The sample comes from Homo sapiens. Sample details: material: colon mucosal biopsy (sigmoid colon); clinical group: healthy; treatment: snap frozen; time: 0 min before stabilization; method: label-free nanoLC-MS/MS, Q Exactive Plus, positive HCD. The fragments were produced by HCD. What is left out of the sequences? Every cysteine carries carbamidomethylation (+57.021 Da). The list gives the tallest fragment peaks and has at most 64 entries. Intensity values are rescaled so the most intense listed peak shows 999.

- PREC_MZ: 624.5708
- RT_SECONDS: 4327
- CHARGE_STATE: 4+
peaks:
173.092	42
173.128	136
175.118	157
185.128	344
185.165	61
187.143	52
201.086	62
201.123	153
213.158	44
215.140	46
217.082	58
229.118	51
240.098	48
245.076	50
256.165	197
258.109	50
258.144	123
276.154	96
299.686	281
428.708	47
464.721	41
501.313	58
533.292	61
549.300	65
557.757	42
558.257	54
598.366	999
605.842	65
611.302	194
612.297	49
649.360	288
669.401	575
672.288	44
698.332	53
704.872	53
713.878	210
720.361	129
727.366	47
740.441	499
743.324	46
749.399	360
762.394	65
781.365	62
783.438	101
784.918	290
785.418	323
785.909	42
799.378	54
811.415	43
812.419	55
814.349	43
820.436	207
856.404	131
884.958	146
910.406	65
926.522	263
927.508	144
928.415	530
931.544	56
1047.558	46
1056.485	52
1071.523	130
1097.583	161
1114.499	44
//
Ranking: {"ALAVDEQEAAAESLSNLHLKEEK": "99%"}
PTMs: none; Monoisotopic mass: 2494.2551 Da; Matched intensity: 35%; Protein: ATP-dependent RNA helicase DDX19B (DDX19B, Q9UMR2); Protein positions: 7-29; Residues whose order the peaks leave open: A1-L2, V4-Q7, S15-L17, H18-L19, K20-E21, E22-K23
Annotation: b2 = 185.128, b3 = 256.165, y2-H2O = 258.144, y2 = 276.154, y4 = 533.292, y9²⁺ = 549.300, y10²⁺ = 605.842, y11²⁺ = 649.360, y12-H2O²⁺ = 704.872, y12²⁺ = 713.878, b7 = 727.366, y13²⁺ = 749.399, y6 = 783.438, y14²⁺ = 784.918, y14²⁺+i = 785.418, y15²⁺ = 820.436, b8 = 856.404, y16²⁺ = 884.958, b9-NH3 = 910.406